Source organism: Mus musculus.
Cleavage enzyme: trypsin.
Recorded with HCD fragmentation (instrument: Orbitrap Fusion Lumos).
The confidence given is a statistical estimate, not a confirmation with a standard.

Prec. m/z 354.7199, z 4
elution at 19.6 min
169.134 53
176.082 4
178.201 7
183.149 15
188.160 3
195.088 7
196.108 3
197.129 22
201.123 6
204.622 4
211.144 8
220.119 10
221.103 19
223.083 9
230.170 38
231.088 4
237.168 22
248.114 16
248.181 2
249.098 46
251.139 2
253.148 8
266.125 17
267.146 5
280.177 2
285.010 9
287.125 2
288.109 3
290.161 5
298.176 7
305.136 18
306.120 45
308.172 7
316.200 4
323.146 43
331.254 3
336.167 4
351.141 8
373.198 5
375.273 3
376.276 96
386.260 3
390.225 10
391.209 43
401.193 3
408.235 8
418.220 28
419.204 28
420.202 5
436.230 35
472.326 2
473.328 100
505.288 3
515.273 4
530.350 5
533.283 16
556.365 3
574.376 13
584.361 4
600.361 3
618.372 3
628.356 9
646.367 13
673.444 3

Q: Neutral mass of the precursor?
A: Using (m/z − 1.00728) × 4, the mass is 1414.850 Da.

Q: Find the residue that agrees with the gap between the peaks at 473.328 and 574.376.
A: A residue mass of 101.048, that of threonine (T), matches the observed gap of 101.048.

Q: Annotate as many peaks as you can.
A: y1 376.28, y2 473.33, y2^2 237.17, y3 574.38, y4 673.44, b2 266.13, b3 323.15, b4 436.23, b5 533.28, b5^2 267.15, b6 646.37, y3-18 556.37, b2-18 248.11, b2-17 249.10, b3-18 305.14, b3-17 306.12, b4-18 418.22, b4-17 419.20, b5-18 515.27, b6-18 628.36, a4 408.24, a5 505.29, a6 618.37, internal PV-28 169.13, internal IP-28 183.15, internal HG 195.09, internal PV 197.13, internal VT 201.12, internal IP 211.14, internal PVT 298.18, internal HGI 308.17, cleaved tag 230.17

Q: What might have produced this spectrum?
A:
1. QHGIPIPVTPK(tmt), probability 0.99

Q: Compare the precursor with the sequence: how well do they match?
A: A theoretical m/z of 354.7198 puts the error at +0.4 ppm.

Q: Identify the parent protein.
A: Argininosuccinate synthase (Ass1, P16460), residues 166 to 176.

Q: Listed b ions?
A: b2, b3, b4, b5 and b6.